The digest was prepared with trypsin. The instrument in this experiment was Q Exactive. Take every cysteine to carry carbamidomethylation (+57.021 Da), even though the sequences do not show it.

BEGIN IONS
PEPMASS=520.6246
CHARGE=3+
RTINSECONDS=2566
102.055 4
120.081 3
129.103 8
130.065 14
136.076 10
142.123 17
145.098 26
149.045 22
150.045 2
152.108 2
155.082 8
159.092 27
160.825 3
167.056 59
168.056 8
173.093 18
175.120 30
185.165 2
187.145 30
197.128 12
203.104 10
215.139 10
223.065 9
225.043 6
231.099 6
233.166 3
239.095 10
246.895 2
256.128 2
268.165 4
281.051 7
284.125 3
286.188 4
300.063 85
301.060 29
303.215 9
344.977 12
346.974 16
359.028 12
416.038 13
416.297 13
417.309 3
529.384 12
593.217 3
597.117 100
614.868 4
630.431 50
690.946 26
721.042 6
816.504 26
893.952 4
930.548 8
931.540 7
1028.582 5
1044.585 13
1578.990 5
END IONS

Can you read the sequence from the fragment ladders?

The precursor appears at m/z 520.6246 with charge 3+; its neutral mass is 1558.852 Da.

y series | from C-terminus | start H2O + H+ (19.018):
y1 175.120: +156.102 = R
y2 303.215: +128.095 = K
y3 416.297: +113.082 = L/I
y4 529.384: +113.087 = L/I
y5 630.431: +101.047 = T
y6 816.504: +186.073 = W
y7 930.548: +114.044 = N
y8 1044.585: +114.037 = N
Remaining mass between the last y ion and MH+: 515.27 = an unresolved gap

These steps get as far as [515.27]NNWTLLKR, leaving the gaps open. Read L as L or I.

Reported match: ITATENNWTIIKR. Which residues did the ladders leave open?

515.27 Da is ITATE, whose residues add up to 515.259.
Peptide mass: 1558.847 Da (calculated).

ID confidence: almost certain, 99%
Fragment ions: {"175.12": "y1+", "303.22": "y2+", "152.11": "y2++", "416.30": "y3+", "529.38": "y4+", "630.43": "y5+", "816.50": "y6+", "930.55": "y7+", "1044.59": "y8+", "215.14": "b2+", "286.19": "y2-NH3+", "197.13": "b2-H2O+", "268.17": "b3-H2O+", "187.15": "a2+", "102.06": "immonium E", "159.09": "immonium W"}